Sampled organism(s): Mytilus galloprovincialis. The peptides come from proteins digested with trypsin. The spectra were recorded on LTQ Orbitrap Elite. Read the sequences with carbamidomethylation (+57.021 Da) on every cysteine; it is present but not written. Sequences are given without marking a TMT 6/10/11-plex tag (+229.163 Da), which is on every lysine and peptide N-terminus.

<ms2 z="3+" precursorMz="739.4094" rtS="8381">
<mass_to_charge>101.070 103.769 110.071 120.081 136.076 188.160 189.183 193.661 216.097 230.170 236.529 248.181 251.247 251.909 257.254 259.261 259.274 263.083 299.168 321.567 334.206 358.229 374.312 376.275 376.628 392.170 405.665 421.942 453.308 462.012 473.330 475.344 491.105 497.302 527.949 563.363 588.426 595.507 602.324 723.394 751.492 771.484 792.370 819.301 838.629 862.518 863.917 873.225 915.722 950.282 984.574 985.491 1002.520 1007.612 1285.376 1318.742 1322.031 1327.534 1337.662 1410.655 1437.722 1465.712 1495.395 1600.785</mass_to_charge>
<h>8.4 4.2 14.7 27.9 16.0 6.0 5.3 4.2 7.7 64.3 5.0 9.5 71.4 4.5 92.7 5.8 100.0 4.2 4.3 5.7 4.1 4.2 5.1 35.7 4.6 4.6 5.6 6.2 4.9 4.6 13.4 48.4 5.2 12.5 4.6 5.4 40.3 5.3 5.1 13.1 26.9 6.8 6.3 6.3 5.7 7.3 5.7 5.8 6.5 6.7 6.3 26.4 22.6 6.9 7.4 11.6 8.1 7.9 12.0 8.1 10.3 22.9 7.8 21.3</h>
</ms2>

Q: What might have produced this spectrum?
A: GARPEFDFTSQYIVK
Confidence: secure, 99%

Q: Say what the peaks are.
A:
ion	m/z
immonium Q	101.070
immonium F	120.081
immonium Y	136.076
whole tag	230.170
b2	358.229
y1	376.275
y2	475.344
b3-17	497.302
y3	588.426
b5-17	723.394
y4	751.492
y5-17	862.518
b7-17	985.491
b7	1002.520
b10	1337.662
a11	1437.722
b11	1465.712

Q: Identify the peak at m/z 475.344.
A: m/z 475.344 is identified as y2, representing the last 2 residues (VK), charge 1+.

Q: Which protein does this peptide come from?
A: Protein fantom (MGAL_10B072550, A0A8B6C3X4), residues 643 to 657.